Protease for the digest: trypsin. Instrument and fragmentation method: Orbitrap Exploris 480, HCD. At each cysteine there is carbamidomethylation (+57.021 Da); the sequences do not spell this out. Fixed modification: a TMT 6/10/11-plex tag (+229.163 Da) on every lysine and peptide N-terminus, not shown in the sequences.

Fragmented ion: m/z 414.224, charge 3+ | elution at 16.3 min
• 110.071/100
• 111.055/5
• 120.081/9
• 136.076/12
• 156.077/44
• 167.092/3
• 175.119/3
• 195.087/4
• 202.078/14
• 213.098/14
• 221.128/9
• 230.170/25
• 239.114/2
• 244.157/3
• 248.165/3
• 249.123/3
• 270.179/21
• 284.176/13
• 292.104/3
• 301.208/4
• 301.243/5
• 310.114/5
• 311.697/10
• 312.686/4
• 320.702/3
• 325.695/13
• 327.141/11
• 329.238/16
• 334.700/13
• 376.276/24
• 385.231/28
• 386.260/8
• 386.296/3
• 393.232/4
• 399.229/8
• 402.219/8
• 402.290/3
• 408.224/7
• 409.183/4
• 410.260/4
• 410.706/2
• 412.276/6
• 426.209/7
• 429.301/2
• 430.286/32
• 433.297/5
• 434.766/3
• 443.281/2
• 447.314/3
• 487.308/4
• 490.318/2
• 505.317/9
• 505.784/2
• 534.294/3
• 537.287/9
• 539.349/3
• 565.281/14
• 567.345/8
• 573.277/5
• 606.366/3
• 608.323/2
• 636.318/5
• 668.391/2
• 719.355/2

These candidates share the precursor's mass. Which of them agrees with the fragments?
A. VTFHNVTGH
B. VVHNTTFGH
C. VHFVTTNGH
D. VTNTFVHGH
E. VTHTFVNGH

The peptide is VTHTFVNGH (E).

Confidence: almost certain
Annotated peaks: y1 156.08, y2 213.10, y3 327.14, y4 426.21, y5 573.28, b1 329.24, b2 430.29, b3 567.35, b3++ 284.18, b4 668.39, b4++ 334.70, y2-H2O 195.09, y3-NH3 310.11, y4-NH3 409.18, b2-H2O 412.28, b4-H2O++ 325.70, b5-H2O++ 399.23, b7-H2O++ 505.78, b8-H2O++ 534.29, a1 301.24, a2 402.29, a3 539.35, prec-H2O+++ 408.22, internal-TF-CO 221.13, internal-TH 239.11, internal-TF 249.12, immonium H 110.07, immonium F 120.08, cleaved tag 230.17